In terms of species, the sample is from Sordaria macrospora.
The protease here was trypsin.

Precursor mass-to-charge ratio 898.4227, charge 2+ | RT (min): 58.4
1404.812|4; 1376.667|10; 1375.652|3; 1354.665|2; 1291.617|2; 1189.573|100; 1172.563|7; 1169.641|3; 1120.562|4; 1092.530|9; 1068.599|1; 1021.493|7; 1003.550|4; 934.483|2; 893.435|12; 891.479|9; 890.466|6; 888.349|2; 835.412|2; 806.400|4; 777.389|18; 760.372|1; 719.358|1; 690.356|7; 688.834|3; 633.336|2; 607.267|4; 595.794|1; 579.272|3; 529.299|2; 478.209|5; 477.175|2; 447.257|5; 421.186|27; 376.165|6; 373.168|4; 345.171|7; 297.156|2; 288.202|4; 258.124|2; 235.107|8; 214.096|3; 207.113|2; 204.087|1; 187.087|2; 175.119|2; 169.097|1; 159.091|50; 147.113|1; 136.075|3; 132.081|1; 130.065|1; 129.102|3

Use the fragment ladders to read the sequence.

Taking the precursor at m/z 898.4227 with its charge of 2+, we get a neutral mass of 1794.831 Da.

y ions, from the C-terminus, starting at water plus a proton (19.018):
y1 175.119: +156.101 = R
y2 288.202: +113.083 = L/I
y(n) 719.358: +431.156 = a gap that this step does not resolve
y(n) 806.400: +87.042 = S
y(n) 893.435: +87.035 = S
y(n) 1021.493: +128.058 = Q
y(n) 1092.530: +71.037 = A
y(n) 1189.573: +97.043 = P
y(n) 1375.652: +186.079 = W
From the last y ion up to MH+: 420.19 = a gap that this step does not resolve

Stepping through the b ions from the N-terminus, beginning from a proton (1.007):
b2 235.107: +234.100 = a gap that fits A + Y, or F + S, or H + P (order open)
b3 421.186: +186.079 = W
b4 607.267: +186.081 = W

Reading, N- to C-terminus: <234.100>WWPAQSS<431.156>LR (unresolved stretches are given as masses). Read L as L or I.

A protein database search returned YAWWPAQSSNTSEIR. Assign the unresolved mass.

234.100 Da is YA, whose residues add up to 234.100.
431.156 Da is NTSE, whose residues add up to 431.165.
Its calculated mass is 1794.833 Da, and the precursor gives 1794.831.

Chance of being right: 0.99
What each peak is: 175.119 is y1 | 288.202 is y2 | 719.358 is y6 | 806.400 is y7 | 893.435 is y8 | 1021.493 is y9 | 1092.530 is y10 | 1189.573 is y11 | 1375.652 is y12 | 235.107 is b2 | 421.186 is b3 | 607.267 is b4 | 1172.563 is y11-NH3 | 207.113 is a2 | 579.272 is a4 | 169.097 is int. PA | 258.124 is int. AW | 297.156 is int. PAQ | 345.171 is int. WW-CO | 373.168 is int. WW | 136.075 is immonium Y | 159.091 is immonium W